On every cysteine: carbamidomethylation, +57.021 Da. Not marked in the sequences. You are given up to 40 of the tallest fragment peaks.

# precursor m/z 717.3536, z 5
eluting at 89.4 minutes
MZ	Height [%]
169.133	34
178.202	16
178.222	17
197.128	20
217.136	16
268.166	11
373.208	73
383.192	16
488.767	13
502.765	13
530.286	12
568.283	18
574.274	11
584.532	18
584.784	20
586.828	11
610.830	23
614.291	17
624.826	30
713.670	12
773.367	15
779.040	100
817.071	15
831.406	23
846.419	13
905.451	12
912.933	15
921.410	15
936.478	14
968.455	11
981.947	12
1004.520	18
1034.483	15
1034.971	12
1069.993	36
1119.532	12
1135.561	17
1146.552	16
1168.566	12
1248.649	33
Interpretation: FTDHLKYVMLPVADQYNCIKHYEGSTVPEK [0.90]
Precursor mass error: -0.2 ppm
Share of listed intensity explained: 69%
Matched peaks:
y3	373.208
y8	846.419
y10	1146.552
y14^2+	831.406
y15^2+	912.933
y17^2+	1034.483
y18^2+	1069.993
y18^3+	713.670
y19^2+	1119.532
y20^3+	779.040
b5	614.291
b7	905.451
b8	1004.520
b8^2+	502.765
b9	1135.561
b9^2+	568.283
b10	1248.649
b10^2+	624.826
y16-NH3^2+	968.455
internal PV-CO	169.133
internal PV	197.128
internal PVA	268.166
internal PVAD	383.192

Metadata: In terms of species, the sample is from Macaca mulatta. Sample details: material: depleted plasma; health: cortical injury of primary motor cortex; time: 14 days after injury (before second infusion). Digested with trypsin. Run on Orbitrap Fusion Lumos, fragmented with HCD.